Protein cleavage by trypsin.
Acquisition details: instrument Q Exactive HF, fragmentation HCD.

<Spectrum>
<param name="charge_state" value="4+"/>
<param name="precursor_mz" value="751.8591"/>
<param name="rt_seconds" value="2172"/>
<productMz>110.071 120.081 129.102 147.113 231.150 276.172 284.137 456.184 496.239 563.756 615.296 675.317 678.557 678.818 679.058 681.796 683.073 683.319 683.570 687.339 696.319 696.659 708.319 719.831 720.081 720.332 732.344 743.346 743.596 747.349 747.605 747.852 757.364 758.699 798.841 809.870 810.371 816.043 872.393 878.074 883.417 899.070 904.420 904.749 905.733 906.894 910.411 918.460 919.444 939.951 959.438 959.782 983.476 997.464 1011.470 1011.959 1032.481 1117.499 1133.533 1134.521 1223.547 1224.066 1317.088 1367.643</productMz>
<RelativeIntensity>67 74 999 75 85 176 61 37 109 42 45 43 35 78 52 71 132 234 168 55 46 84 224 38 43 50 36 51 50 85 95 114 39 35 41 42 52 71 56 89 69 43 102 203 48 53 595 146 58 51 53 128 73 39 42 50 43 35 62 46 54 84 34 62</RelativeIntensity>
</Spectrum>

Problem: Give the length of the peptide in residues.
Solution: Peptide length = 26 residues.

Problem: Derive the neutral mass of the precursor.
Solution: Taking the proton mass 1.00728 off the m/z and then multiplying by 4 gives 3003.407 Da.

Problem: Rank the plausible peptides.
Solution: KFPWGDGNHSLFHNPHTNPLPDGYEK, near certain, 99%

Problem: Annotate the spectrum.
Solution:
  110.071 immonium H
  120.081 immonium F
  129.102 y1-H2O+
  147.113 y1+
  276.172 b2+
  284.137 PW internal
  456.184 PWGD internal
  496.239 y4+
  563.756 b10++
  675.317 y12-H2O++
  696.319 b18+++
  696.659 b18+++ M+1
  708.319 y6+
  719.831 y25++++
  720.081 y25++++ M+1
  720.332 y25++++ M+2
  732.344 y13-H2O++
  747.349 parent-H2O++++
  747.605 parent-NH3++++
  747.852 parent-NH3++++ M+1
  758.699 y20+++
  809.870 y14++
  810.371 b14-H2O++
  816.043 y22+++
  878.074 y23+++
  883.417 y15++
  910.411 b24+++
  918.460 y8+
  939.951 y16++
  959.438 y25+++
  983.476 y17++
  1032.481 y9+
  1133.533 y10+
  1223.547 y22++
  1367.643 y12+